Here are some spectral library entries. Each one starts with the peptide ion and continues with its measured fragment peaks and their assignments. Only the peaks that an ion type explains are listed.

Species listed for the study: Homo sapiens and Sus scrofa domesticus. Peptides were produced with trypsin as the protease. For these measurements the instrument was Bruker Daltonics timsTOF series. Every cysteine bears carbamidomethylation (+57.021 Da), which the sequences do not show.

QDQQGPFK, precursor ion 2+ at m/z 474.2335
(244.089, 4) <b2+>
(344.171, 7) <y6-NH3++>
(354.140, 13) <b3-H2O+>
(355.128, 5) <b3-NH3+>
(372.153, 13) <b3+>
(391.233, 7) <y3+>
(448.253, 41) <y4+>
(465.229, 100) <precursor-H2O++>
(465.711, 7) <precursor-NH3++>
(539.221, 20) <b5-H2O+>
(540.203, 6) <b5-NH3+>
(559.284, 13) <y5-NH3+>
(576.320, 6) <y5+>
(654.289, 6) <b6+>
(687.341, 25) <y6-NH3+>
(704.378, 6) <y6+>
(783.341, 7) <b7-H2O+>
(819.404, 18) <y7+>
Confidence: 99%